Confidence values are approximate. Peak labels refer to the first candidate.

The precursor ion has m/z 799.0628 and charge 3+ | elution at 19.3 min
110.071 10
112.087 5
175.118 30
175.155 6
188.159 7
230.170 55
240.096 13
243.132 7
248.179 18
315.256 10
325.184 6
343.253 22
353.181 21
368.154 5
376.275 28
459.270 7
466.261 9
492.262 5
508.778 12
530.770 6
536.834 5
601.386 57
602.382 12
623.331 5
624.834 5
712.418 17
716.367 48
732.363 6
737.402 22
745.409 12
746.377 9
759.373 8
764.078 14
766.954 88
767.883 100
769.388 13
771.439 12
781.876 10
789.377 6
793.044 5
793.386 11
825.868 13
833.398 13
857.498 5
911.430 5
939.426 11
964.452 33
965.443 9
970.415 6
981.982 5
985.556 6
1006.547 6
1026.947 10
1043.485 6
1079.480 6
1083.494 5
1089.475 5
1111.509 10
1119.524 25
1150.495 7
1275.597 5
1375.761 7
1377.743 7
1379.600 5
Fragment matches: 230.170: intact tag | 716.367: b12++ | 964.452: y10 | 175.118: y1 | 343.253: b1 | 825.868: y17++ | 833.398: y9 | 745.409: b5 | 508.778: b7++ | 939.426: b18++ | 793.386: prec-NH3+++ | 1026.947: y21++ | 315.256: a1 | 781.876: b13++ | 746.377: y8 | 1150.495: y12 | 1079.480: y11 | 970.415: y20++ | 623.331: b10++ | 1379.600: y15 | 793.044: prec-H2O+++ | 112.087: Imm-R-NH3
Hits:
1. [TMT6plex]-LLSSDRDSAAADMSGGGGLTER: 90%
Molecular formula: C93[13C]4H164N29[15N]O38S; Precursor error: +0.7 ppm; Share of listed intensity explained: 35%; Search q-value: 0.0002; From protein: Coiled-coil domain containing 186 (CCDC186, A0A8V0ZN75); Position in protein: 60-81; Neutral mass: 2394.167 Da; Order not fixed by the main ion series: S3-D5, R6-D7, S8-A10, L19-E21

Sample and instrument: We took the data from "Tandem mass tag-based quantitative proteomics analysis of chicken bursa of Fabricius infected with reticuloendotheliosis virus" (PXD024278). Biological source: Gallus gallus. Sample conditions: strain: specific-pathogen-free chicken; material: bursa of Fabricius; fraction: 5. Cleavage enzyme: trypsin. The peptide ions were fragmented by HCD; the mass spectrometer was Q Exactive Plus.